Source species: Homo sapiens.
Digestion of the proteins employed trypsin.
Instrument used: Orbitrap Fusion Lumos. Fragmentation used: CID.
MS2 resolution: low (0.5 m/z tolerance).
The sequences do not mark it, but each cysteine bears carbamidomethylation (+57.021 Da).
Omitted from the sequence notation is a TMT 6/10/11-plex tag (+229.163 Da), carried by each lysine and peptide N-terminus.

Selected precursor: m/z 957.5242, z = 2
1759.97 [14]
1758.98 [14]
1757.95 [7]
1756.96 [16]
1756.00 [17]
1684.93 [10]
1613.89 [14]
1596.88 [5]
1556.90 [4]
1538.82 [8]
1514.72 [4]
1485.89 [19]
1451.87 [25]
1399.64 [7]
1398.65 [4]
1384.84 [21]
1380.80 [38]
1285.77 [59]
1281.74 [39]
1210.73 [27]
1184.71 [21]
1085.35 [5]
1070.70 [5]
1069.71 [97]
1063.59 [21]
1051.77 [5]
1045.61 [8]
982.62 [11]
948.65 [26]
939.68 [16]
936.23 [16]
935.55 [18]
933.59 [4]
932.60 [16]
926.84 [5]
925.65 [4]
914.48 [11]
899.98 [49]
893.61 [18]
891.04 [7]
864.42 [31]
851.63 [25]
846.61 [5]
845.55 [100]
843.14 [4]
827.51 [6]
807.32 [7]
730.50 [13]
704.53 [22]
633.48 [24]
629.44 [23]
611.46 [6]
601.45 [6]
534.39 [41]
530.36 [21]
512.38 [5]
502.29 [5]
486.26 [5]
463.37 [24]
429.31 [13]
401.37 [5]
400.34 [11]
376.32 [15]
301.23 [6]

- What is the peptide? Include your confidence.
  AQTVTDSMFAVASK
ID confidence: 0.99
Could also be: none close

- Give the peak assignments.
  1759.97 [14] [?]
1758.98 [14] [?]
1757.95 [7] [?]
1756.96 [16] [?]
1756.00 [17] [?]
1684.93 [10] [?]
1613.89 [14] [y13]
1596.88 [5] [y13-NH3]
1556.90 [4] [?]
1538.82 [8] [b13]
1514.72 [4] [?]
1485.89 [19] [y12]
1451.87 [25] [b12]
1399.64 [7] [?]
1398.65 [4] [?]
1384.84 [21] [y11]
1380.80 [38] [b11]
1285.77 [59] [y10]
1281.74 [39] [b10]
1210.73 [27] [b9]
1184.71 [21] [y9]
1085.35 [5] [?]
1070.70 [5] [y8 M+1]
1069.71 [97] [y8]
1063.59 [21] [b8]
1051.77 [5] [y8-H2O]
1045.61 [8] [b8-H2O]
982.62 [11] [y7]
948.65 [26] [p-H2O++]
939.68 [16] [?]
936.23 [16] [?]
935.55 [18] [?]
933.59 [4] [b7 M+1]
932.60 [16] [b7]
926.84 [5] [?]
925.65 [4] [?]
914.48 [11] [b7-H2O]
899.98 [49] [?]
893.61 [18] [?]
891.04 [7] [?]
864.42 [31] [?]
851.63 [25] [y6]
846.61 [5] [b6 M+1]
845.55 [100] [b6]
843.14 [4] [?]
827.51 [6] [b6-H2O]
807.32 [7] [?]
730.50 [13] [b5]
704.53 [22] [y5]
633.48 [24] [y4]
629.44 [23] [b4]
611.46 [6] [b4-H2O]
601.45 [6] [a4]
534.39 [41] [y3]
530.36 [21] [b3]
512.38 [5] [b3-H2O]
502.29 [5] [a3]
486.26 [5] [?]
463.37 [24] [y2]
429.31 [13] [b2]
401.37 [5] [?]
400.34 [11] [?]
376.32 [15] [y1]
301.23 [6] [b1]

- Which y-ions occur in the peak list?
  y1, y2, y3, y4, y5, y6, y7, y8, y9, y10, y11, y12 and y13.